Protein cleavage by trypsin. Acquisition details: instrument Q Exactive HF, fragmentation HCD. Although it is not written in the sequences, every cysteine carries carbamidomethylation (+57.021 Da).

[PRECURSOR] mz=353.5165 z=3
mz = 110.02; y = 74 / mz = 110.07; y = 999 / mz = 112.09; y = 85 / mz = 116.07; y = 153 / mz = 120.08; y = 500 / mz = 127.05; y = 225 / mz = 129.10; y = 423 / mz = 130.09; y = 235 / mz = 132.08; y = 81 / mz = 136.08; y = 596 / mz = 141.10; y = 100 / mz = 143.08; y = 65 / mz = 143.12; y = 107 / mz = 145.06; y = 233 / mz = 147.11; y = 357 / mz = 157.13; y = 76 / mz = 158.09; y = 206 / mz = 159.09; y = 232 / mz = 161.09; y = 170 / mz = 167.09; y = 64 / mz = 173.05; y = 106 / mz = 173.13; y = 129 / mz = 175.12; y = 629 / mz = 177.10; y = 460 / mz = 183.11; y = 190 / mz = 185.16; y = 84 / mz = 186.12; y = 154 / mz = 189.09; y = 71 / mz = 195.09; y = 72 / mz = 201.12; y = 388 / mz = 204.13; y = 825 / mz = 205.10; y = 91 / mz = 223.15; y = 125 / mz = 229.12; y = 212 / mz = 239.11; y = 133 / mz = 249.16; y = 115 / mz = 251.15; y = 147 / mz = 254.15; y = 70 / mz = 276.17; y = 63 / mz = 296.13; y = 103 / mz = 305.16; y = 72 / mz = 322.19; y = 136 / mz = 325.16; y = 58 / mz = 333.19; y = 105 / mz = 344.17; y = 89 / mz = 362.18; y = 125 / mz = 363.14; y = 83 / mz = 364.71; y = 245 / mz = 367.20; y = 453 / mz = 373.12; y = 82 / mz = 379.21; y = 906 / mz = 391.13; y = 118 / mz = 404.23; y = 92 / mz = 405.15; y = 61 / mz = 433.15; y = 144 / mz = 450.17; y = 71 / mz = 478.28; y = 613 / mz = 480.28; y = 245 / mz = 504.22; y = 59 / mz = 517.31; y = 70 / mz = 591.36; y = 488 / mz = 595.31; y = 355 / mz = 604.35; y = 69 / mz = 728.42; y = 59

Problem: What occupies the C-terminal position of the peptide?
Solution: R, arginine.

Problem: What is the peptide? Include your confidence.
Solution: DGGTHLVGFR
Posterior probability: 99%

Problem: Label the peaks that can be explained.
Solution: 110.07 is imm(H), 112.09 is imm(R-NH3), 120.08 is imm(F), 145.06 is a2+, 158.09 is y1-NH3+, 173.05 is b2+, 175.12 is y1+, 296.13 is internal-GTH, 305.16 is y2-NH3+, 322.19 is y2+, 362.18 is y3-NH3+, 364.71 is y6++, 379.21 is y3+, 450.17 is b5-H2O+, 478.28 is y4+, 591.36 is y5+, 728.42 is y6+